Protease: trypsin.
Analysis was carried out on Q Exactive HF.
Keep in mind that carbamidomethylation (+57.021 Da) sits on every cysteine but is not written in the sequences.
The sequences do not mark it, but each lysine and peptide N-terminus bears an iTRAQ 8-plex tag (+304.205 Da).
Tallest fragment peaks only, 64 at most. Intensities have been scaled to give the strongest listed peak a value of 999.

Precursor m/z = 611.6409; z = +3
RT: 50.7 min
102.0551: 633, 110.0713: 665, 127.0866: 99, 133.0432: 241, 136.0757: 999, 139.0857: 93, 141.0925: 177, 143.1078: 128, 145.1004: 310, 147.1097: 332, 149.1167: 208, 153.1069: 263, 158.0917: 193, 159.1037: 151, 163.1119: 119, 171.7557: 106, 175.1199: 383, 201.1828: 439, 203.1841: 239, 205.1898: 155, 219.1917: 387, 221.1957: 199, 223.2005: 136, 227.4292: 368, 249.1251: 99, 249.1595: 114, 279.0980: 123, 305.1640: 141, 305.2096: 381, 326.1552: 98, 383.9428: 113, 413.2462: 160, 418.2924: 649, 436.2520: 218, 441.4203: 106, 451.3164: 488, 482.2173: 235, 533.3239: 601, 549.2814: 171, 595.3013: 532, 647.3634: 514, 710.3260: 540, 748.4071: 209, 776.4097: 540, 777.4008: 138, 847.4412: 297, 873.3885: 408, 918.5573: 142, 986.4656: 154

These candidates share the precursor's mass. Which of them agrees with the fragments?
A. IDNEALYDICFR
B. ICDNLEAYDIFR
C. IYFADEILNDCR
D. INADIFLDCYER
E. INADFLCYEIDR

A, sequence IDNEALYDICFR. b and y ions matched: 11 for A, 2 for B, 2 for C, 2 for D and 2 for E.

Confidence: 99%
Labelled peaks: 102.06 -> Imm-E; 133.04 -> Imm-C(cam); 136.08 -> Imm-Y; 158.09 -> y1-NH3; 175.12 -> y1; 279.10 -> int. YD; 305.16 -> y2-NH3; 305.21 -> tag ion; 418.29 -> b1; 482.22 -> y3; 533.32 -> b2; 595.30 -> y4; 647.36 -> b3; 710.33 -> y5; 748.41 -> a4; 776.41 -> b4; 847.44 -> b5; 873.39 -> y6; 986.47 -> y7